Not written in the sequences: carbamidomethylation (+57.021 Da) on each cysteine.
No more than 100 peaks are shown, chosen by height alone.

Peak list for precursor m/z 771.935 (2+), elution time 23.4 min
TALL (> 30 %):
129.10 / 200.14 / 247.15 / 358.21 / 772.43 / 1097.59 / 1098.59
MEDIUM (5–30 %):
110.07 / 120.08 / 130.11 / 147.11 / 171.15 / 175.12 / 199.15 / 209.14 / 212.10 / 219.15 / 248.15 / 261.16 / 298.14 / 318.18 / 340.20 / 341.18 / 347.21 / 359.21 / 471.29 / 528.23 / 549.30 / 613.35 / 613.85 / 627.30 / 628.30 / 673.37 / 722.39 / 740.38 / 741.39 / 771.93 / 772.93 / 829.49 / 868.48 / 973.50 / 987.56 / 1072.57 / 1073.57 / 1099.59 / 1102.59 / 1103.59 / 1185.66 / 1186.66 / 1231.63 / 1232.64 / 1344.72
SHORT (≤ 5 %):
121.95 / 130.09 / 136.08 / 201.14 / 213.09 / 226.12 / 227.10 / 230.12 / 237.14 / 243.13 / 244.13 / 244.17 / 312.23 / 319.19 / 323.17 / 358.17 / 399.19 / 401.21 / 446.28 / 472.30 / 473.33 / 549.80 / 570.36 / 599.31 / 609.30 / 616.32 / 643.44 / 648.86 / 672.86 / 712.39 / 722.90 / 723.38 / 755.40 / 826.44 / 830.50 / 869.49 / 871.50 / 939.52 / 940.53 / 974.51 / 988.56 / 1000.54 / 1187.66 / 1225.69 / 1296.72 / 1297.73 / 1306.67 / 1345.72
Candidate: VFAKPEATEVIPNK, 99%
Bond coverage: 10 of 13
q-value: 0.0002
Protein: Basal cell adhesion molecule (BCAM, A0A9L0SUV9)
Position in protein: 162-175
Order not shown by the fragments: V1-F2, A7-E9
Annotated peaks: imm F 120.08, y1-H2O 129.10, y1-NH3 130.09, y1-H2O 13C 130.11, y1 147.11, internal AK 200.14, internal AK 13C 201.14, internal PN 212.10, a2 219.15, internal PE 227.10, y2-NH3 244.13, b2 247.15, b2 13C 248.15, y2 261.16, internal PEA 298.14, b3 318.18, b3 13C 319.19, y3-H2O 340.20, y3-NH3 341.18, internal FAK 347.21, y3 358.21, y3 13C 359.21, internal PEAT 399.19, internal ATEV 401.21, b4 446.28, y4 471.29, y4 13C 472.30, internal PEATE 528.23, y10++ 549.30, y10++ 13C 549.80, y5 570.36, y11++ 613.35, y11++ 13C 613.85, internal PEATEV 627.30, internal PEATEV 13C 628.30, y12++ 648.86, precursor++ 771.93, precursor++ 13C 772.43, precursor++ 13C2 772.93, b8-H2O 826.44, y8 871.50, b9 973.50, b9 13C 974.51, y9 1000.54, b10 1072.57, b10 13C 1073.57, y10 1097.59, y10 13C 1098.59, y10 13C2 1099.59, b11 1185.66, b11 13C 1186.66, b11 13C2 1187.66, y11 1225.69, y12 1296.72, y12 13C 1297.73

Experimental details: Sample origin: Equus caballus. Proteolysis: trypsin. Measured on Q Exactive HF (HCD).